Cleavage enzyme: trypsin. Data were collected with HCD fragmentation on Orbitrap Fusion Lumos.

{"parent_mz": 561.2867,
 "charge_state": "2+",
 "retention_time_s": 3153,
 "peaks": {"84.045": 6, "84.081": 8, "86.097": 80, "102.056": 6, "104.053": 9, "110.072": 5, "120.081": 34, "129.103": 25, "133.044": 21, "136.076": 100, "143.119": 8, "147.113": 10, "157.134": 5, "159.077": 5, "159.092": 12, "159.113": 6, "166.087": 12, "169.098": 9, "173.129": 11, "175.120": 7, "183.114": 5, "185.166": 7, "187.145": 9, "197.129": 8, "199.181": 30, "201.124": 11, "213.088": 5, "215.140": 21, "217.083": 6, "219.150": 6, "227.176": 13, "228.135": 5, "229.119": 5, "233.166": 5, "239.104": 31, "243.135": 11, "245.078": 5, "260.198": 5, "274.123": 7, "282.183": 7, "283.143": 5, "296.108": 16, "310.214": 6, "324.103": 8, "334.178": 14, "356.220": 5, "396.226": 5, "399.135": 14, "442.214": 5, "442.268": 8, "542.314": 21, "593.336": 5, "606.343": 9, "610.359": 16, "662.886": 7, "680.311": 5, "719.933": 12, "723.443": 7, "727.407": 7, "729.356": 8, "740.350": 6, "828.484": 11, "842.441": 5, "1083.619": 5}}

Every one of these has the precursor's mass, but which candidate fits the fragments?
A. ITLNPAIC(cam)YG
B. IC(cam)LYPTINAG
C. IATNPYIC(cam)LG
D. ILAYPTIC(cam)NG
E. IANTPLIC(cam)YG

A

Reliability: secure, 99%
Fragment annotation: {"y2": 239.104, "y3": 399.135, "y6": 680.311, "b2": 215.140, "b4": 442.268, "b6": 610.359, "b7": 723.443, "b2-H2O": 197.129, "b3-H2O": 310.214, "b6-NH3": 593.336, "a2": 187.145, "internal PAI": 282.183, "internal NPA": 283.143, "internal LNPA": 396.226, "internal PAIC(cam)": 442.214, "Imm-L/I": 86.097, "Imm-C(cam)": 133.044, "Imm-Y": 136.076}